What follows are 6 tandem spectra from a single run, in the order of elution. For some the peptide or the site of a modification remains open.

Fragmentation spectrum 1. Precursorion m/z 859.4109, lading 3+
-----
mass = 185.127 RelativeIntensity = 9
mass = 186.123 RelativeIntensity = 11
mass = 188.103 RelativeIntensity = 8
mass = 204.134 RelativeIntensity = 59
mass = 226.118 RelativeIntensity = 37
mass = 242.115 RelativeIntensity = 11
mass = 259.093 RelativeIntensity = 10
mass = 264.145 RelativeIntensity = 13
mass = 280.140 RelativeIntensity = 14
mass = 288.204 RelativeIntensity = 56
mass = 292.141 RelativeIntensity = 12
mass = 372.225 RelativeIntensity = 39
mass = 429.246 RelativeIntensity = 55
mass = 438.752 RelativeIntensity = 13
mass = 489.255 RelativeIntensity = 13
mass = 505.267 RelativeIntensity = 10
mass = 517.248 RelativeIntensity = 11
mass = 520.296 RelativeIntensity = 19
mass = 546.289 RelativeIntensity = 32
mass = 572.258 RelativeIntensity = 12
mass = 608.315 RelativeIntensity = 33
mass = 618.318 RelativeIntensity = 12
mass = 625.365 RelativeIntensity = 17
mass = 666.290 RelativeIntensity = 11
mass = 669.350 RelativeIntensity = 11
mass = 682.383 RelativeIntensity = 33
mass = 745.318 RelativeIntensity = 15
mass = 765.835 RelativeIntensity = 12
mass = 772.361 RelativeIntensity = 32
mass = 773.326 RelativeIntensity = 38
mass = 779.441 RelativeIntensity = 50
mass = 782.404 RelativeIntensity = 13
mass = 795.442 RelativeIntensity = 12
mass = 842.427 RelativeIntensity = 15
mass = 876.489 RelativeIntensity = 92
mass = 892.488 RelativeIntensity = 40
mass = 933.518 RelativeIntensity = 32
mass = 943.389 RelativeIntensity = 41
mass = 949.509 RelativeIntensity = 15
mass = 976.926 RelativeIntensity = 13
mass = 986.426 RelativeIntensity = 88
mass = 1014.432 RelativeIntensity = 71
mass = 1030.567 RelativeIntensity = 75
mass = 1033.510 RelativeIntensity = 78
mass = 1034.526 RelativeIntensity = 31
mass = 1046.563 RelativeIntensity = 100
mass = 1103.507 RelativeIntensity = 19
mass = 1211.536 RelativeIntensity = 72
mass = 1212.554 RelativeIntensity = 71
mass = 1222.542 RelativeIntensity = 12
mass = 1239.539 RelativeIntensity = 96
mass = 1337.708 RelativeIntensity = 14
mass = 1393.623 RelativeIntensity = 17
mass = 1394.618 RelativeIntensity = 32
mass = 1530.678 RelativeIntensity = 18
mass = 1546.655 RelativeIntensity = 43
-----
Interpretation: GDRGENGSP[+15.9949]GAPGAPGHP[+15.9949]GPPGPVGPAGK (65%)
Fragment assignments:
ion	m/z
y2-H2O	186.123
y2	204.134
int GAP	226.118
int P[+15.9949]GA	242.115
int PGH	292.141
y4	372.225
y5	429.246
y10^2+	438.752
y7	625.365
y15^2+	669.350
y8	682.383
b17^2+	765.835
b8	773.326
y9	779.441
y10	876.489
y11	933.518
b10	943.389
a11	986.426
b11	1014.432
y12	1046.563
a14	1211.536
b14	1239.539
y15	1337.708
b16	1393.623
b17	1530.678

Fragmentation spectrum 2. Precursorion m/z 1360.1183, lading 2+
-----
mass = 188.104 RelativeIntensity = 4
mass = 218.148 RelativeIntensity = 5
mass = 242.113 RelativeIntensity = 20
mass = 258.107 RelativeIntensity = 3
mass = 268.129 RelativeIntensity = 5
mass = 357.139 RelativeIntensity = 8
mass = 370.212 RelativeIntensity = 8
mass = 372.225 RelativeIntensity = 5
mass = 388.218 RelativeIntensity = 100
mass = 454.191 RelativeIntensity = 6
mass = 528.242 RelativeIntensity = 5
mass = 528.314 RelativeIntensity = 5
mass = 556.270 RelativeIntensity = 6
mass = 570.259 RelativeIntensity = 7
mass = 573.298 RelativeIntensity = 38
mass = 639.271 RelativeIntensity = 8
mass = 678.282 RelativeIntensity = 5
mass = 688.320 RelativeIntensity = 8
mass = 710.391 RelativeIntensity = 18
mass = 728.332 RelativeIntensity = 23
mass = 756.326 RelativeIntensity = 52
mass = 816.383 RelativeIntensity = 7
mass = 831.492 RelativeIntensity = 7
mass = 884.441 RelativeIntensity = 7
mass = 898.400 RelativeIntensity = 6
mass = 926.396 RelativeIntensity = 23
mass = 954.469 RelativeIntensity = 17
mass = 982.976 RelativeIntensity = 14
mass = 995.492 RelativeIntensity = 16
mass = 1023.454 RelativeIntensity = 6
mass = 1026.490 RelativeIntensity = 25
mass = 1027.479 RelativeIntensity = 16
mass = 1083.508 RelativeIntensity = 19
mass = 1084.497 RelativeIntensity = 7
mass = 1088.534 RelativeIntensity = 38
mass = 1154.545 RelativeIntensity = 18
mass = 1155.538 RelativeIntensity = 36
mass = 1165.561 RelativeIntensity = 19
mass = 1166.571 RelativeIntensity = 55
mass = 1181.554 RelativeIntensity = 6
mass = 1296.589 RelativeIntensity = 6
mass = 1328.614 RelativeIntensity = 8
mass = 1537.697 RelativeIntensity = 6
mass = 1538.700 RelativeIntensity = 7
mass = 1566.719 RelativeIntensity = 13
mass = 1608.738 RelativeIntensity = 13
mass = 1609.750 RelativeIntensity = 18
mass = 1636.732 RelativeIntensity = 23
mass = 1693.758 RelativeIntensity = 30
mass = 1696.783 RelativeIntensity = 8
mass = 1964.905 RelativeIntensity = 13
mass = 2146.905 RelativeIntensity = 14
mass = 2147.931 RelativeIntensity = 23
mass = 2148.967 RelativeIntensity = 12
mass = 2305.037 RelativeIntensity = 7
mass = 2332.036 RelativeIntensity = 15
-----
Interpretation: GAP[+15.9949]GDRGEP[+15.9949]GPP[+15.9949]GPAGFAGPP[+15.9949]GADGQP[+15.9949]GAK (35%)
Fragment assignments:
ion	m/z
y2	218.148
b3	242.113
int P[+15.9949]GP	268.129
int AP[+15.9949]GD	357.139
y4	388.218
int PP[+15.9949]GAD	454.191
y6-NH3	556.270
b6	570.259
y6	573.298
y7	688.320
a8	728.332
b8	756.326
y9	816.383
a10	898.400
b10	926.396
b11	1023.454
y11	1026.490
y12	1083.508
y13	1154.545
y18-NH3	1566.719
a18	1608.738
a18 iso1	1609.750
b18	1636.732
b19	1693.758
y19	1696.783
b24	2146.905
b26	2332.036

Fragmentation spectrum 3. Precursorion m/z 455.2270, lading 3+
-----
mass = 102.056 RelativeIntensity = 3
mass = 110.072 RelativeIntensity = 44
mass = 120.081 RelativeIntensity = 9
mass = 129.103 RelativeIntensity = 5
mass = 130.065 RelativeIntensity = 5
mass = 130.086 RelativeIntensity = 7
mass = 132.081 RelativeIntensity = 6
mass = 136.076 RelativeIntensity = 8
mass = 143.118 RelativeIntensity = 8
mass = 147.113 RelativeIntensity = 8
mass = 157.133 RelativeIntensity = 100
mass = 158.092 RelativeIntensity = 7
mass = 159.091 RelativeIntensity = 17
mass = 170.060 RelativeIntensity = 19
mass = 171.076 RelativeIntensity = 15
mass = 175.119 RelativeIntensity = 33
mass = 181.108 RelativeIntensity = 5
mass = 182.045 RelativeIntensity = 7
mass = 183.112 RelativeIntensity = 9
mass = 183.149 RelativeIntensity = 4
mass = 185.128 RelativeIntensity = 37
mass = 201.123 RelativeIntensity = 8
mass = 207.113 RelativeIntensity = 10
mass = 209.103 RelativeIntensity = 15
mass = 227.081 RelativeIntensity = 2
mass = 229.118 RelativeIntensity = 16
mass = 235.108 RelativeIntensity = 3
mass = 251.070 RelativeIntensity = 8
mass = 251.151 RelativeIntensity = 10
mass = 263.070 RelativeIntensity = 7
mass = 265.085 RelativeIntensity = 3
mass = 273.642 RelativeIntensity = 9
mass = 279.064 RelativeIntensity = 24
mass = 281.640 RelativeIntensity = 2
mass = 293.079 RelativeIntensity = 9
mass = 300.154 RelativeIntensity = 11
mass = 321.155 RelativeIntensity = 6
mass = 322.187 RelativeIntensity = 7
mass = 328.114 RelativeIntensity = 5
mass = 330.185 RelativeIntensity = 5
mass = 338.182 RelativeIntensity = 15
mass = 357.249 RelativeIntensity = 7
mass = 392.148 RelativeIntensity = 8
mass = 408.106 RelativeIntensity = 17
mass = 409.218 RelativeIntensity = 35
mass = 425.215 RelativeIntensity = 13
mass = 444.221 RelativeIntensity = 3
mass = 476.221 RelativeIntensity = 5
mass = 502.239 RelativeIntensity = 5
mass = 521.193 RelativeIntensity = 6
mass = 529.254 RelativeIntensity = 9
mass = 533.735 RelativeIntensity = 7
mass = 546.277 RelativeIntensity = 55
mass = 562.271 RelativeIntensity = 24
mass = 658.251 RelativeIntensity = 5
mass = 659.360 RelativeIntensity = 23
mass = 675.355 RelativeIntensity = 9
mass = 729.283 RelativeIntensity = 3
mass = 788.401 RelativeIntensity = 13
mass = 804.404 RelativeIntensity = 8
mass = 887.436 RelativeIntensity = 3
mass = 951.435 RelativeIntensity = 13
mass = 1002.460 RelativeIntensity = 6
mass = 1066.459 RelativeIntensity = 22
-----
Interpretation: unidentified

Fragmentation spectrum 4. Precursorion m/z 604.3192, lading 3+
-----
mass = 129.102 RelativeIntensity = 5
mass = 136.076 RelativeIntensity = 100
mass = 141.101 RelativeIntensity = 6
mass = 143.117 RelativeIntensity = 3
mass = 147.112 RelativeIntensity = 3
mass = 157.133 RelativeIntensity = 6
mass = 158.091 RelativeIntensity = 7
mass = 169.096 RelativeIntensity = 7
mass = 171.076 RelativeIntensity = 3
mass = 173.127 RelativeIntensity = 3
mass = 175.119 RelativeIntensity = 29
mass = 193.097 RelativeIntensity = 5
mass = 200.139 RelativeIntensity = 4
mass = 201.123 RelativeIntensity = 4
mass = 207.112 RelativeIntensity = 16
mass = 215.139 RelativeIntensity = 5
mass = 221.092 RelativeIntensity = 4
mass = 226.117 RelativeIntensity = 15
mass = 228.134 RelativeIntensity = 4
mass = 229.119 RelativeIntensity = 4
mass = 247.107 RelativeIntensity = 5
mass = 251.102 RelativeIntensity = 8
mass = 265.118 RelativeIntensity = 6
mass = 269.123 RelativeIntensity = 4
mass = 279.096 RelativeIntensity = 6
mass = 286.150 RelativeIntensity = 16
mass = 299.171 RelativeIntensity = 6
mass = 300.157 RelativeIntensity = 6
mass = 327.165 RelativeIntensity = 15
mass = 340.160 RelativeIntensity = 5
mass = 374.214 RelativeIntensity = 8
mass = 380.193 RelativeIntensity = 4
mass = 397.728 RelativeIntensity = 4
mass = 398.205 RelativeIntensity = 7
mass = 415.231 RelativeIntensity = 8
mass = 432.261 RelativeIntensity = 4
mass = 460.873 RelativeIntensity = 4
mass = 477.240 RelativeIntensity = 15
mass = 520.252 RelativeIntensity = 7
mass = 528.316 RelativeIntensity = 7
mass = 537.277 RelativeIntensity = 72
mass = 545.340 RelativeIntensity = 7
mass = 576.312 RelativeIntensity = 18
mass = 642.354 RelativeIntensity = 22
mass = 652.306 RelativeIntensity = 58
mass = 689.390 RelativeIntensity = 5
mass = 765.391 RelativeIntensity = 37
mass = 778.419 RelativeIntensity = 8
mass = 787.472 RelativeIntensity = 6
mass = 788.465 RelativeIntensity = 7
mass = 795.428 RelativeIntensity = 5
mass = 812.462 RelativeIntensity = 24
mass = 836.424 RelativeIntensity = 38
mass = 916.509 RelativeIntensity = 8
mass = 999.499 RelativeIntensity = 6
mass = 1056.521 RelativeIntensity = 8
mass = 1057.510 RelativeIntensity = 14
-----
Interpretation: TGK[+57.0215]ALNLGYALDYAQR (40%); else [+57.0215]-TGKALNLGYALDYAQR (35%)
The fragments leave the site open.
Fragment assignments, assuming the first:
ion	m/z
Y immonium	136.076
y1-NH3	158.091
y1	175.119
int GY-CO	193.097
int LN-CO	200.139
int LD-CO	201.123
int GY	221.092
int LN	228.134
int LD	229.119
int DY-CO	251.102
int DY	279.096
y2-NH3	286.150
int ALN	299.171
int ALD	300.157
b3-NH3	327.165
y3	374.214
b8-H2O^2+	397.728
b4-NH3	398.205
b4	415.231
y4-NH3	520.252
b5	528.316
y4	537.277
b6	642.354
y5	652.306
y6	765.391
b8-NH3	795.428
b8	812.462
y7	836.424
y8	999.499
y9	1056.521

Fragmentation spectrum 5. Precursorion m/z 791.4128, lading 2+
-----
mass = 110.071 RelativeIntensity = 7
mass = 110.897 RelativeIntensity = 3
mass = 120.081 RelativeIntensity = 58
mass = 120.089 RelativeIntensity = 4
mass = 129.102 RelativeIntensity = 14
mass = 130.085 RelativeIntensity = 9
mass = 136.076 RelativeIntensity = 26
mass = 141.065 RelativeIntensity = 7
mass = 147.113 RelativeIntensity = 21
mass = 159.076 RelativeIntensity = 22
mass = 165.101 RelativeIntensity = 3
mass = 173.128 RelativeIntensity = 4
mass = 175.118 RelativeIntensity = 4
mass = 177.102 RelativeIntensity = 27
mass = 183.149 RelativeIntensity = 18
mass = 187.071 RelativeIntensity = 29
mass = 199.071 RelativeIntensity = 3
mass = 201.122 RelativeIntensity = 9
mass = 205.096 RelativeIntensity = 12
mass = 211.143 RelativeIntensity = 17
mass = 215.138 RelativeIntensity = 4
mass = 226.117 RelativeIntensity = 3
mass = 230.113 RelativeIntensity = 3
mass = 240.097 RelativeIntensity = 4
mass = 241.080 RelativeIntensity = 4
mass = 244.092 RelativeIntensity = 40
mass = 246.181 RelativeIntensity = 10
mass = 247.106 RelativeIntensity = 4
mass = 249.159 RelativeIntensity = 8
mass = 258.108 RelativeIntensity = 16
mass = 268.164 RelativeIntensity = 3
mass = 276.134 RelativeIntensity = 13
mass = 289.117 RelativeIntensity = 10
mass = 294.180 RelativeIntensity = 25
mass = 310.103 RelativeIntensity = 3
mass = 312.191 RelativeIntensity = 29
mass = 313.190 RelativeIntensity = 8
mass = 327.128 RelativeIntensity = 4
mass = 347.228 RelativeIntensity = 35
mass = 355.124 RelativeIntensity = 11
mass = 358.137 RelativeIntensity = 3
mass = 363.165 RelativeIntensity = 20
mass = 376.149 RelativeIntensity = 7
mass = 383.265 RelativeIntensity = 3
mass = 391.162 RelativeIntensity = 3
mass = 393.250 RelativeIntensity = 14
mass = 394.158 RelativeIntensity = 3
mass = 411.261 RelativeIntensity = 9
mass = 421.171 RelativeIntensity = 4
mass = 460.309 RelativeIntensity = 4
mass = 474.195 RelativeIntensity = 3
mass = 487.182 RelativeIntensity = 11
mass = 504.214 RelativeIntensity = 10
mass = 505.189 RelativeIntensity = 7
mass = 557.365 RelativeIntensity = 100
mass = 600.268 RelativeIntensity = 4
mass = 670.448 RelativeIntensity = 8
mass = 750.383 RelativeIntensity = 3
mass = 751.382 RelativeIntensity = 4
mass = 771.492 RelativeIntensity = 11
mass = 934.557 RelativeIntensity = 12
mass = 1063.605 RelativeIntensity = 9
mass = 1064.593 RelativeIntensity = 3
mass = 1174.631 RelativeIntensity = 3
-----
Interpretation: N[+0.9840]AGFQEYTIPITVK (98%)
PTMs: deamidation on N1 | Theoretical neutral mass: 1580.8086 Da | Residues the ladder does not order: N1-A2
Fragment assignments:
ion	m/z
F immonium	120.081
y1-H2O	129.102
y1-NH3	130.085
Y immonium	136.076
y1	147.113
a2	159.076
int TV-CO	173.128
int GF-CO	177.102
int IP-CO	183.149
b2	187.071
int TV	201.122
int GF	205.096
int IP	211.143
int TI	215.138
int QE-CO	230.113
int QE-H2O	240.097
b3	244.092
y2	246.181
int QE	258.108
int FQ	276.134
int TIP-H2O	294.180
int TIP	312.191
y3	347.228
a4	363.165
int EYT-H2O	376.149
b4	391.162
int EYT	394.158
int PITV	411.261
int QEY	421.171
y4	460.309
y5	557.365
y6	670.448
y7	771.492
y8	934.557
y9	1063.605
y10-NH3	1174.631

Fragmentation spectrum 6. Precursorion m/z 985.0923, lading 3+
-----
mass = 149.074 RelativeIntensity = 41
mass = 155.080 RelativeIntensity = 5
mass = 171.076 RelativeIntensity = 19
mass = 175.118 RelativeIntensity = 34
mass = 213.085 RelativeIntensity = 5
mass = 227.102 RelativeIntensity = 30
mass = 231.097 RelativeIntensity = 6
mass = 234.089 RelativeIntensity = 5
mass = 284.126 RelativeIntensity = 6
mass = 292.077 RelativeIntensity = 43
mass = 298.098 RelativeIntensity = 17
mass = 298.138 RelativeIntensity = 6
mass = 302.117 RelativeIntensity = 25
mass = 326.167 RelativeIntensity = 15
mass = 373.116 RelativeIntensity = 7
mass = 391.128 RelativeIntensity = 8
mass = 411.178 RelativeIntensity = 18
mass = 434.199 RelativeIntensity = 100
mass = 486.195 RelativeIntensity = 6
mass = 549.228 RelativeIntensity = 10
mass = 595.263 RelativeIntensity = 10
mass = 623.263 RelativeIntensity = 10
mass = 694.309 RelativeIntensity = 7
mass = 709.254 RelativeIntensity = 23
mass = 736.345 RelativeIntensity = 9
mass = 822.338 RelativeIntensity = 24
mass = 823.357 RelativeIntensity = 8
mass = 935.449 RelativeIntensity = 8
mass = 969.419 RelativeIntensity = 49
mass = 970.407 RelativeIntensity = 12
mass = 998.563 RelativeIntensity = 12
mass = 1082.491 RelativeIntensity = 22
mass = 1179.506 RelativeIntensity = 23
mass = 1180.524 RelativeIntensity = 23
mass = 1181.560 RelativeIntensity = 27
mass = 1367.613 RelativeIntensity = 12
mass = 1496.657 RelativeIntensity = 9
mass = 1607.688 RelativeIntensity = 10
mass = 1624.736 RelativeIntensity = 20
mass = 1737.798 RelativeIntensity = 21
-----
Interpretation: MC[+57.0215]TEAPEVC[+57.0215]HLQEADVIFLC[+57.0215]DGSDR selected as M+1 (99%)
PTMs: carbamidomethylation on C2, carbamidomethylation on C9 and carbamidomethylation on C20 | Theoretical neutral mass: 2951.2558 Da | Residues the ladder does not order: M1-C2, T3-A5, P6-H10, A14-D15, G22-D24
Fragment assignments:
ion	m/z
y1	175.118
int TE-H2O	213.085
int PE	227.102
int TE	231.097
b2	292.077
int C[+57.0215]H	298.098
int EAP	298.138
int PEV	326.167
int C[+57.0215]TE-H2O	373.116
int C[+57.0215]TE	391.128
int C[+57.0215]HL	411.178
y4	434.199
y5	549.228
int PEVC[+57.0215]H	623.263
y6	709.254
int PEVC[+57.0215]HL	736.345
y7	822.338
y8	969.419
y9	1082.491
y20^2+	1180.524
y10	1181.560
y12	1367.613
y13	1496.657
y14-NH3	1607.688
y14	1624.736
y15	1737.798

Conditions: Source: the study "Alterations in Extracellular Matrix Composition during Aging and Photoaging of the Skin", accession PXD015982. Sample species: Homo sapiens. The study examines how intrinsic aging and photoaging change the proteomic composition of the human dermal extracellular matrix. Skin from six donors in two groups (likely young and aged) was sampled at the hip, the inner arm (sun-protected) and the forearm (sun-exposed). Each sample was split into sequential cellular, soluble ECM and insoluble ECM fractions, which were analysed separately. For digestion, trypsin was used. The instrument used was LTQ Orbitrap Velos.